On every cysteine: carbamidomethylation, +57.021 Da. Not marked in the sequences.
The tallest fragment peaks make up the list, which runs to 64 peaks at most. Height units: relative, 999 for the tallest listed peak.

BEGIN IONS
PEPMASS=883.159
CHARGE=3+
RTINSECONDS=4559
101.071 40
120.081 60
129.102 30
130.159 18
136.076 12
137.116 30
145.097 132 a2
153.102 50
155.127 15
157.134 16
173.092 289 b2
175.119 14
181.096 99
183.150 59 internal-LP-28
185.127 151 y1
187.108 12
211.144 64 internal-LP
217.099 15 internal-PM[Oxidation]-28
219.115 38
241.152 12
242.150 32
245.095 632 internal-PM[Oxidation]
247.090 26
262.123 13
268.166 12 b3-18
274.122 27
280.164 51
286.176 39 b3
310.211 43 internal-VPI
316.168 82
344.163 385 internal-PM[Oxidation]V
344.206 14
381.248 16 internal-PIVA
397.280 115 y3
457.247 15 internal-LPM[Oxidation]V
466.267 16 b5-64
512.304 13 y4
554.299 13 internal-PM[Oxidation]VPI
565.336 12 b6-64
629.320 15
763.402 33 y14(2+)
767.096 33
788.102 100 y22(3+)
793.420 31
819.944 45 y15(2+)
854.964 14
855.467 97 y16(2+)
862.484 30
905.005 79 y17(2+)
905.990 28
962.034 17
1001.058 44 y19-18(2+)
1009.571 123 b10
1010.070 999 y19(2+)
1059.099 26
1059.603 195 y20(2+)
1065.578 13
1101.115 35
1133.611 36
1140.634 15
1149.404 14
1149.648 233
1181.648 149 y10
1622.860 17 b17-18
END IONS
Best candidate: TALPM[Oxidation]VPIVALTATASSSIR[Label:13C(6)15N(4)]EDIVR[Label:13C(6)15N(4)]
Posterior probability: 98%
Modified residues: oxidation on M5, a heavy SILAC label on R20 and a heavy SILAC label on R25
Chemical formula: C102[13C]12H199N23[15N]8O37S
Monoisotopic mass: 2646.4529 Da
Matched intensity: 76%
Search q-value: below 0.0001
Source protein: Bifunctional 3'-5' exonuclease/ATP-dependent helicase WRN (WRN, Q14191)
Position in protein: 692-716

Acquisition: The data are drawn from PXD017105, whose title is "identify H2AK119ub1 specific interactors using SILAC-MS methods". The sample was taken from Homo sapiens. Conditions of this sample: strain: HEK293T; material: nuclear extract pull-down; extract: mononucleosome pull-down, in-gel digest; bait: H2AK119ub1 mononucleosome and unmodified H2A mononucleosome mixed. Protease used: trypsin. Spectra were acquired by HCD fragmentation; the instrument was Q Exactive.